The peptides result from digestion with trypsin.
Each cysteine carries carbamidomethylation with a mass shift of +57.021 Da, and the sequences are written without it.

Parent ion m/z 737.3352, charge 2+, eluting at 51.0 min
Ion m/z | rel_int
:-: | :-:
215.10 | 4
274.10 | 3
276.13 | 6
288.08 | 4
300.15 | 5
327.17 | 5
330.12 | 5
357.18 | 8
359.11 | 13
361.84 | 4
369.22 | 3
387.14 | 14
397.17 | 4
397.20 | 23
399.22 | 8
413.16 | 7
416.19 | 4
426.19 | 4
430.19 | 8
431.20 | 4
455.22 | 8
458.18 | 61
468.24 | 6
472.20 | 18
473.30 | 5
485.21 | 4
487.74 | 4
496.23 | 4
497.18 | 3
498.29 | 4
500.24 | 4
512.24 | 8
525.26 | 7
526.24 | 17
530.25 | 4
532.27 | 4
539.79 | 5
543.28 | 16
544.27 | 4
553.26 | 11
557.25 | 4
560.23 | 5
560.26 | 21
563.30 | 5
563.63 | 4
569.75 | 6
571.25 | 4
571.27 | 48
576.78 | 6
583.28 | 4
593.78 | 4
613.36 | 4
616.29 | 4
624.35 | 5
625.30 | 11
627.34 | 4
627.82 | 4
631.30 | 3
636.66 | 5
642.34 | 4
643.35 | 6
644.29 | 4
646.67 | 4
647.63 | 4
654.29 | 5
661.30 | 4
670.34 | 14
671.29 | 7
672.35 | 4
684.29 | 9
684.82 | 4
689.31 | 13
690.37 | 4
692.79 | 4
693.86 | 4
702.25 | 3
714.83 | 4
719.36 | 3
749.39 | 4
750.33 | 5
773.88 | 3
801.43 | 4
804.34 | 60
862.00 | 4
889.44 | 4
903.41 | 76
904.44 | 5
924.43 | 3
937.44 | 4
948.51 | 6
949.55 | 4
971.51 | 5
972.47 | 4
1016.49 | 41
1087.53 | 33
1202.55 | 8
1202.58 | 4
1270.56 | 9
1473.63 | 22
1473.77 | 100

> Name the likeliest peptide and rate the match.
GDVDALVDEYYSK (prob. 99%)

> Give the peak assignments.
- 300.15: int(DAL)
- 387.14: b4
- 397.20: y3
- 458.18: b5
- 500.24: y8-NH3++
- 543.28: a6
- 544.27: y9++
- 553.26: b6-H2O
- 560.26: y4
- 571.27: b6
- 642.34: a7
- 670.34: b7
- 671.29: y5-H2O
- 689.31: y5
- 804.34: y6
- 903.41: y7
- 1016.49: y8
- 1087.53: y9
- 1202.55: y10

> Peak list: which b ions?
b4, b5, b6 and b7.

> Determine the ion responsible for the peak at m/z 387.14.
For m/z 387.14, the assignment is b4: the first 4 residues (GDVD), charge 1+.

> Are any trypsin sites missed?
No missed sites.

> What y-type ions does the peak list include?
y3, y4, y5, y6, y7, y8, y9 and y10.